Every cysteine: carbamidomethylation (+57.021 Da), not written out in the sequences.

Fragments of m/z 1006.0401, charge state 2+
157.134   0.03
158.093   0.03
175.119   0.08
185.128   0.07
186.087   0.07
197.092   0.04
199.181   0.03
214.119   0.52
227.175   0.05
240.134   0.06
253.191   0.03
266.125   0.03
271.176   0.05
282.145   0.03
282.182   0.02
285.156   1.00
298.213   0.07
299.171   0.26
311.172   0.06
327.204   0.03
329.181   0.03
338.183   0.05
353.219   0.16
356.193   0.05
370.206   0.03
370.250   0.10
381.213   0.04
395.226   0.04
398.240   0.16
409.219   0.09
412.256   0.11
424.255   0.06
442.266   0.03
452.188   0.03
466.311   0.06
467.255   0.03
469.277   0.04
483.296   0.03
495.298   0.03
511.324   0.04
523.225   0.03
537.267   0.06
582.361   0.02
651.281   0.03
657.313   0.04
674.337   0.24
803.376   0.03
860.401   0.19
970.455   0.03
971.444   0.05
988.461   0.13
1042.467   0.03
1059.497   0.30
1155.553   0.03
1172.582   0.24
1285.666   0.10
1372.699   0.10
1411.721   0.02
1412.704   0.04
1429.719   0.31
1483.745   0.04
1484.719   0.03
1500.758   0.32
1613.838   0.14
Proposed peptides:
1. VNALLAGSLLAQGEHQAYR (99%)
Modifications: none
Chemical formula: C88H143N27O27
Calculated mass: 2010.0647 Da
Explained intensity: 82%
Observed mass: 2010.066 Da
Order not shown by the fragments: V1-N2, H15-Q16
Peak annotations: 175.12 (y1), 338.18 (y2), 409.22 (y3), 674.34 (y5), 803.38 (y6), 860.40 (y7), 988.46 (y8), 1059.50 (y9), 1172.58 (y10), 1285.67 (y11), 1372.70 (y12), 1429.72 (y13), 1500.76 (y14), 1613.84 (y15), 214.12 (b2), 285.16 (b3), 398.24 (b4), 511.32 (b5), 582.36 (b6), 158.09 (y1-NH3), 657.31 (y5-NH3), 970.46 (y8-H2O), 1042.47 (y9-NH3), 1155.55 (y10-NH3), 1411.72 (y13-H2O), 1412.70 (y13-NH3), 197.09 (b2-NH3), 381.21 (b4-NH3), 157.13 (int(AL-CO)), 185.13 (int(AL)), 186.09 (int(NA)), 199.18 (int(LL-CO)), 227.18 (int(LL)), 266.13 (int(HQ)), 298.21 (int(ALL)), 299.17 (int(NAL)), 329.18 (int(LAGS)), 370.21 (int(LAQG)), 412.26 (int(NALL)), 452.19 (int(QGEH))

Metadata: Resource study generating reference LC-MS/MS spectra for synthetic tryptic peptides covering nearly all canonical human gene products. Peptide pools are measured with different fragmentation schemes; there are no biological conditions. Recorded for this sample: run type: standard. Fragmentation type: HCD. Origin: chemical peptide synthesis.